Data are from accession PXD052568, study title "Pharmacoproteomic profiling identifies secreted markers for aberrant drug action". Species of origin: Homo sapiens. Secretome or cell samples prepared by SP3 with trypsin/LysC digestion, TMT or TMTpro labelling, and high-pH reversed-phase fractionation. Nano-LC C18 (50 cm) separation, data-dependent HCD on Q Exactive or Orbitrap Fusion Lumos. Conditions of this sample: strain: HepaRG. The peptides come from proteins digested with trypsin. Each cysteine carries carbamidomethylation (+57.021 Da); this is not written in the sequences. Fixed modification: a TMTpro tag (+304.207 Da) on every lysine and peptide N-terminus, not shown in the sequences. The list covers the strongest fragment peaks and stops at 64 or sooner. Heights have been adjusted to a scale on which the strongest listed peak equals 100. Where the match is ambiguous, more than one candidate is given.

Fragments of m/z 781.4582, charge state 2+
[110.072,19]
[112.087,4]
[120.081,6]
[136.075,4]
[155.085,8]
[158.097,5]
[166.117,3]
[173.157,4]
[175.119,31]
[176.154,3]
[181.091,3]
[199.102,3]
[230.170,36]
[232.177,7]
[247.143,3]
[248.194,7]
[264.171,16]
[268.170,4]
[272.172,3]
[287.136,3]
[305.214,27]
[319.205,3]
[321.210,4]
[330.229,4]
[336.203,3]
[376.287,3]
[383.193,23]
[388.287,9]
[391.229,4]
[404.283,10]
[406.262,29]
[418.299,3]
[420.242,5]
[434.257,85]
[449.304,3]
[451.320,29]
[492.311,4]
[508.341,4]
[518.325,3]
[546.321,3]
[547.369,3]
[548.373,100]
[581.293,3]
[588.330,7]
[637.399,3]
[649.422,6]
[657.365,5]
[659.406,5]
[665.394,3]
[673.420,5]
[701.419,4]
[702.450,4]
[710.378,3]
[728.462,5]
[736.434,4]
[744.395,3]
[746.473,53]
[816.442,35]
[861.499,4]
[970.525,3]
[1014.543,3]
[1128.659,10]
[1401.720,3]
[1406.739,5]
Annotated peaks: {"whole tag": 305.214, "int(PGLD)": 383.193, "a1": 406.262, "b1": 434.257, "y1": 451.320, "y2": 548.373, "int(PGLDPT)": 581.293, "b3": 588.330, "y3": 649.422, "a4": 673.420, "b4": 701.419, "y4-18": 728.462, "y4": 746.473, "b5": 816.442, "y5": 861.499, "b7": 1014.543, "y8": 1128.659}
Peptide candidates:
1) EPGLDPTPK, probability 0.99
Mods: only the fixed ones
Chemical formula: C58[13C]14H118N12[15N]4O21
Theoretical neutral mass: 1560.9009 Da
Intensity explained: 60%
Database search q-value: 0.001
Species: Homo sapiens
Precursor neutral mass: 1560.902 Da
Residues whose order the peaks leave open: P2-G3